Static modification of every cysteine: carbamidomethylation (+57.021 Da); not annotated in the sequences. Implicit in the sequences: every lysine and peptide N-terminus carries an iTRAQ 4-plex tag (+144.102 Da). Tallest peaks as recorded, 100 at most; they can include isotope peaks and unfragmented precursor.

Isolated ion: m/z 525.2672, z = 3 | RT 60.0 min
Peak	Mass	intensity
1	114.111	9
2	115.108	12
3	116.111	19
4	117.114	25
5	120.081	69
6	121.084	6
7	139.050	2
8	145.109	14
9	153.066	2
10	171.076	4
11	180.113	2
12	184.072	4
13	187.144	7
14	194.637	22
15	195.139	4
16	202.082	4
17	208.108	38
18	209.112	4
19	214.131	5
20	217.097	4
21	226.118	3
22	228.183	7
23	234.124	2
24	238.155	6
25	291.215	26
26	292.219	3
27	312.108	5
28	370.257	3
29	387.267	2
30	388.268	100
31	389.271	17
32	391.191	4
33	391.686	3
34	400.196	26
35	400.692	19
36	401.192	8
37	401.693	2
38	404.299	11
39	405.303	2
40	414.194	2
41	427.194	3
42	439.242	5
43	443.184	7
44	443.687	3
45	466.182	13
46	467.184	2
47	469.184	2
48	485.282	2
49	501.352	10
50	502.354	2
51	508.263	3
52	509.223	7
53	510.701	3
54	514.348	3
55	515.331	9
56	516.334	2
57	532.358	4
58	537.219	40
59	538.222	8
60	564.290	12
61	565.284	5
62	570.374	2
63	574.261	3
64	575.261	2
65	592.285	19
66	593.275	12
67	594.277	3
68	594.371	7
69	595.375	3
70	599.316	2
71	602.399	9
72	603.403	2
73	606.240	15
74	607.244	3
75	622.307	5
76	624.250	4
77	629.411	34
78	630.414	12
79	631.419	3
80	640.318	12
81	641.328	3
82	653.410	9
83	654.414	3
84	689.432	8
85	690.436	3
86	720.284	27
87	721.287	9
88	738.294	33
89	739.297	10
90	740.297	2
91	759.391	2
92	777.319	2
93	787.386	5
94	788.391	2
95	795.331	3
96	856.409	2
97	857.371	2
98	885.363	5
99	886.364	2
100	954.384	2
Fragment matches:
- 114.111: tag reporter
- 115.108: tag reporter
- 116.111: tag reporter
- 117.114: tag reporter
- 120.081: imm F
- 121.084: imm F iso1
- 145.109: cleaved tag
- 184.072: SN-H2O internal
- 194.637: y2^2+
- 195.139: y2^2+ iso1
- 202.082: SN internal
- 226.118: PGA internal
- 291.215: y1
- 292.219: y1 iso1
- 312.108: b1
- 370.257: y2-H2O
- 388.268: y2
- 389.271: y2 iso1
- 427.194: PGASN internal
- 439.242: b4-H3PO4
- 466.182: b3
- 467.184: b3 iso1
- 501.352: y3
- 502.354: y3 iso1
- 509.223: a4
- 537.219: b4
- 538.222: b4 iso1
- 574.261: PGASNF internal
- 575.261: PGASNF internal iso1
- 602.399: y4
- 603.403: y4 iso1
- 606.240: b5-H2O
- 607.244: b5-H2O iso1
- 624.250: b5
- 640.318: b6-H3PO4
- 641.328: b6-H3PO4 iso1
- 689.432: y5
- 690.436: y5 iso1
- 720.284: b6-H2O
- 721.287: b6-H2O iso1
- 738.294: b6
- 739.297: b6 iso1
- 740.297: b6 iso2
- 787.386: b7-H3PO4
- 788.391: b7-H3PO4 iso1
- 857.371: a7
- 885.363: b7
- 886.364: b7 iso1
- 954.384: b8-H2O
Plausible peptides:
* S[+79.9663]PGASNFSTLPK (confident, 99%)
Monoisotopic mass: 1572.7793 Da
Precursor mass error: +0.3 ppm
Explained intensity: 64%
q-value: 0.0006
Protein: Ubiquitin carboxyl-terminal hydrolase 15 (USP15, Q9Y4E8)
Protein's organism: Homo sapiens
Order not fixed by the main ion series: P2-G3

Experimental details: Biological source: Homo sapiens. Experimental condition: strain: HCT116; material: cells; extract: IMAC phosphopeptide enrichment; itraq mix: metastatic clone (116, 117) and non-metastatic parent clone (114, 115). The digesting enzyme was trypsin. MS/MS acquired on LTQ Orbitrap Velos.